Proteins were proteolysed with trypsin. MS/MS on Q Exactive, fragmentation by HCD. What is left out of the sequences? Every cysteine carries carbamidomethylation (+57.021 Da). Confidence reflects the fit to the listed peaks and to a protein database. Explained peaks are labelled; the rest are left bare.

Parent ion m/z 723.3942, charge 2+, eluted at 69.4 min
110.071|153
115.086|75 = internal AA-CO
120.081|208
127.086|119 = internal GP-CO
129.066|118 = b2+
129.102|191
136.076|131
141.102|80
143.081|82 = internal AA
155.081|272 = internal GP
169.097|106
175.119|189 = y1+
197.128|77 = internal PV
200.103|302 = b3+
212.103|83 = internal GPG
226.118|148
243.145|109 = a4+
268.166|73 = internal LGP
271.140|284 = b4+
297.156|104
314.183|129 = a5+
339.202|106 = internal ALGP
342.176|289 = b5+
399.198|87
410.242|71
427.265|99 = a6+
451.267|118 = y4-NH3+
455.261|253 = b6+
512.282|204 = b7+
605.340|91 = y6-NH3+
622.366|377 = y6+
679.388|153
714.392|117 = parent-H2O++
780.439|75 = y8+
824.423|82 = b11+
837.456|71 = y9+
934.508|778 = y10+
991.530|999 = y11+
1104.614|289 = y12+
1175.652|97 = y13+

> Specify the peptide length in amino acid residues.
Number of residues: 17.

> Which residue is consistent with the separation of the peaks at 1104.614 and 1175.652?
The spacing of 71.038 matches alanine (A), whose residue mass is 71.037.

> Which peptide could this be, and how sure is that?
GAAAALGPGGTPGPPVR - very strong, 99%

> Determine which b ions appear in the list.
b2, b3, b4, b5, b6, b7 and b11.